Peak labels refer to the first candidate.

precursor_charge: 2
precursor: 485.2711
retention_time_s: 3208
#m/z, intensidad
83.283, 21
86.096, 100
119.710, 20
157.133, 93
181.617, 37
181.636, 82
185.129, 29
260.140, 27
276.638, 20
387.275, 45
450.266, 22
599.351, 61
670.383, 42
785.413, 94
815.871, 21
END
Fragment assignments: 86.096: Imm-L/I, 785.413: y_7+, 157.133: a_2+, 599.351: y_5+, 387.275: y_3+, 670.383: y_6+, 185.129: b_2+
Proposed peptide: AIDAPDIVR, probability 0.99
Modifications: none
Elemental formula: C42H72N12O14
Monoisotopic mass: 968.5291 Da
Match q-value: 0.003
Termini: one end was not made by the enzyme

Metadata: Sample source (organism): Arabidopsis thaliana. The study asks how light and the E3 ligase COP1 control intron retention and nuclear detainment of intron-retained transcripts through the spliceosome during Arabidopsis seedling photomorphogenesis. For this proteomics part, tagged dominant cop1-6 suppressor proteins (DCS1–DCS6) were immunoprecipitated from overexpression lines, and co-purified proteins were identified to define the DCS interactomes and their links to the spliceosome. Sample conditions: genotype: DCS1 overexpression (YFP tag); treatment: immunoprecipitation bait DCS1 (YFP tag). The proteins had been digested by trypsin. Fragmentation by HCD; spectra measured on Orbitrap Fusion.